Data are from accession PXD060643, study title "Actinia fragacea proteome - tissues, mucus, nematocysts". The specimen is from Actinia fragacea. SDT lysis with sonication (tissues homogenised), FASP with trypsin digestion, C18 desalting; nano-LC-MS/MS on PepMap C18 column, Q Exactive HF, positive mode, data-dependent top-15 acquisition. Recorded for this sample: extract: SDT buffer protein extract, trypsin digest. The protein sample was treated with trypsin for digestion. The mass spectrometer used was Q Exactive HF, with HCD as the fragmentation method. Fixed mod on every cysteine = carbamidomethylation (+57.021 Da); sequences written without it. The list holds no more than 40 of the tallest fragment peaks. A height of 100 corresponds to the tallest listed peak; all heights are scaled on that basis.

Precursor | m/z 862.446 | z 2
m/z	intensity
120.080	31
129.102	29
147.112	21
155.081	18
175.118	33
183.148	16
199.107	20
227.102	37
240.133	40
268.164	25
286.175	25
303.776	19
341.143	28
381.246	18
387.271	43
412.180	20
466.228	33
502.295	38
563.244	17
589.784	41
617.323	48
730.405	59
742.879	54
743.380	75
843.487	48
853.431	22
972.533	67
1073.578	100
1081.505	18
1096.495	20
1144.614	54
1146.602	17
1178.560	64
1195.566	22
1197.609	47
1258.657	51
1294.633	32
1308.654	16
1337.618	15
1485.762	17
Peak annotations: 175.118 y1 +R | 387.271 y3 +LV | 502.295 y4 +D | 617.323 y5 +D | 730.405 y6 +L | 843.487 y7 +L | 972.533 y8 +E | 1073.578 y9 +T | 1144.614 y10 +A | 1258.657 y11 +N | 742.879 y13 2+ +PE | 240.133 b2 +(pyro)-QK | 466.228 b4 +PE | 1337.618 b12 | 563.244 b5-NH3 | 853.431 p-H2O 2+ | 199.107 int PE-CO | 227.102 int PE | 341.143 int PEN | 412.180 int PENA | 743.380 y13 2+ isotope
Potential peptides:
#1 (pyro)-QKPENATELLDDLVR (0.99)
Mods: cyclisation to pyroglutamate on the N-terminus
Intensity explained: 65%
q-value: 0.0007
From protein: Radial spoke head protein 4 homolog A-like (LOC116302714, A0A6P8IN16)
Residues: 49-63
Stretches of unproven order: Q1-K2, P3-E4, L13-V14